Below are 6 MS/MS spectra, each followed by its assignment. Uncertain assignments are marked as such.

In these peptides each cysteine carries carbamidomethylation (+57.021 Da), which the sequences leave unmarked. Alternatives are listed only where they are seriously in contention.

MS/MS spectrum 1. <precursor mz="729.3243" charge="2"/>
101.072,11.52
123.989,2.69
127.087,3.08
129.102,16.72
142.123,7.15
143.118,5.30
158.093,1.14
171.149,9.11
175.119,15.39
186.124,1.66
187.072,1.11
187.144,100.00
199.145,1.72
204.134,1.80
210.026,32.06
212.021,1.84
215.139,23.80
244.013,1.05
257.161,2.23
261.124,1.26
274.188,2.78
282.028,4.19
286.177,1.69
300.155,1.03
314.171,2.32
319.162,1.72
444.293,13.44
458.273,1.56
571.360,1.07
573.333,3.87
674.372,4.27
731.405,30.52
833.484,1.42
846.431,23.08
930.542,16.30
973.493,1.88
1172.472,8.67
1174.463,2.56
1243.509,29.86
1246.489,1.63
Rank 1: (ac)-M(ox)FSWM(ox)GRQAGGR
Posterior probability: 60%
Interpreted peaks: 175.119 y1; 101.072 imm Q; 314.171 y6-NH3++; 158.093 y1-NH3

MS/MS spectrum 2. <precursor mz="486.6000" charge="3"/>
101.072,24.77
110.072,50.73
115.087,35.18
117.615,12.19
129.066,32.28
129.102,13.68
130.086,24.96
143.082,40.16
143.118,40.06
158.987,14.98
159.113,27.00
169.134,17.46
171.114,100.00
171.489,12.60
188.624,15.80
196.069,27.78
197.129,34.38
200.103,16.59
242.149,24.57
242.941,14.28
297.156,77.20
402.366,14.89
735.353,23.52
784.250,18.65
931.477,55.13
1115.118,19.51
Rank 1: IGAVSVPVHNAHEK
Posterior probability: 90%
Error: -0.3 ppm
Source protein: von Willebrand factor A domain-containing protein 8 (Vwa8, Q8CC88)
Species: Mus musculus
Interpreted peaks: 171.114 b2; 931.477 y8; 110.072 imm H; 143.118 a2; 197.129 int VP; 129.066 int GA; 130.086 y1-NH3; 101.072 int GA-CO; 242.149 b3; 735.353 y6; 169.134 int VP-CO; 129.102 y1-H2O

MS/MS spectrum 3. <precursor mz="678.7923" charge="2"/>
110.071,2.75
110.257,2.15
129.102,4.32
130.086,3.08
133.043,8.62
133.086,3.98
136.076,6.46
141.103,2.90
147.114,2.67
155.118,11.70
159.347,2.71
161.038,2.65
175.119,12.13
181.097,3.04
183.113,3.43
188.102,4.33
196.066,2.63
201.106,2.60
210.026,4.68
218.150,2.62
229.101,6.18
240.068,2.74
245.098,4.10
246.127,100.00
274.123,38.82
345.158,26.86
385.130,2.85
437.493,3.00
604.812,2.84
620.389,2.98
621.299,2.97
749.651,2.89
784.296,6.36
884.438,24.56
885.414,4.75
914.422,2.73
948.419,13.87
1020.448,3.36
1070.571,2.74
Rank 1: CLAPM(ox)M(ox)SEVMR
Posterior probability: 85%
Error: -0.4 ppm
Source protein: Trifunctional enzyme subunit alpha, mitochondrial (Hadha, Q8BMS1)
Species: Mus musculus
Interpreted peaks: 246.127 a2; 274.123 b2; 345.158 b3; 175.119 y1; 133.043 a1; 245.098 int PM(ox); 621.299 y5

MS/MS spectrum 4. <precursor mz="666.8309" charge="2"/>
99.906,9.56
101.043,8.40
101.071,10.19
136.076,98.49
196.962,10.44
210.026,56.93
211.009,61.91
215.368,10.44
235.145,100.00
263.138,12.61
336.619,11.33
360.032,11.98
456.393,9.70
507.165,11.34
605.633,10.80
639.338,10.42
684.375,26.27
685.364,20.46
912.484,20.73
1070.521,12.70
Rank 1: YVEEQPGNLQR
Posterior probability: 60%
Interpreted peaks: 235.145 a2; 136.076 imm Y; 684.375 y6; 1070.521 y9; 263.138 b2; 101.071 imm Q

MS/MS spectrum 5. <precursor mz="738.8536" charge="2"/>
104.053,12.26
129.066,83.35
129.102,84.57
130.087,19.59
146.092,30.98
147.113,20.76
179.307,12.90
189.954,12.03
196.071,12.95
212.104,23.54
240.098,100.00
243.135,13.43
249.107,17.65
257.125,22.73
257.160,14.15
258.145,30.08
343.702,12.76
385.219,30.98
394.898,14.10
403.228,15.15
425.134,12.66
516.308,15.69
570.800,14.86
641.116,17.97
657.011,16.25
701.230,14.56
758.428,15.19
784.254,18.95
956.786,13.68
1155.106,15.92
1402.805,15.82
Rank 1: QQSDMELEIQQK
Posterior probability: 90%
Error: +0.0 ppm
Source protein: Isoleucine--tRNA ligase, mitochondrial (Iars2, Q8BIJ6)
Species: Mus musculus
Interpreted peaks: 240.098 b2-NH3; 129.102 y1-H2O; 385.219 y3-H2O; 258.145 y2-NH3; 257.125 b2; 147.113 y1; 130.087 y1-NH3; 516.308 y4; 758.428 y6; 403.228 y3; 257.160 y2-H2O; 104.053 imm M

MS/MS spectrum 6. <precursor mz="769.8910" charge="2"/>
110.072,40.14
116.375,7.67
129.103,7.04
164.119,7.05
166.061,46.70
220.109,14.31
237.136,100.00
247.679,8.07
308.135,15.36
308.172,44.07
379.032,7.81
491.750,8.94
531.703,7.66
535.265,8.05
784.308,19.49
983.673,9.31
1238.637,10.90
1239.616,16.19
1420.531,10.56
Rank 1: VHAASVNPIDVNM(ox)R
Posterior probability: 60%
Interpreted peaks: 237.136 b2; 308.172 b3; 110.072 imm H; 535.265 y4

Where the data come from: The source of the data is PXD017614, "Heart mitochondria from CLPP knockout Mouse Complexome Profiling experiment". Sampled organism(s): Mus musculus. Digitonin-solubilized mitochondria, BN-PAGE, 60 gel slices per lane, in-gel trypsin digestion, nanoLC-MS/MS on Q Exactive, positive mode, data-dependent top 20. The peptides come from proteins digested with trypsin. MS/MS acquired on Q Exactive. Processing: isotope clusters collapsed and converted to charge 1; other peaks left as measured.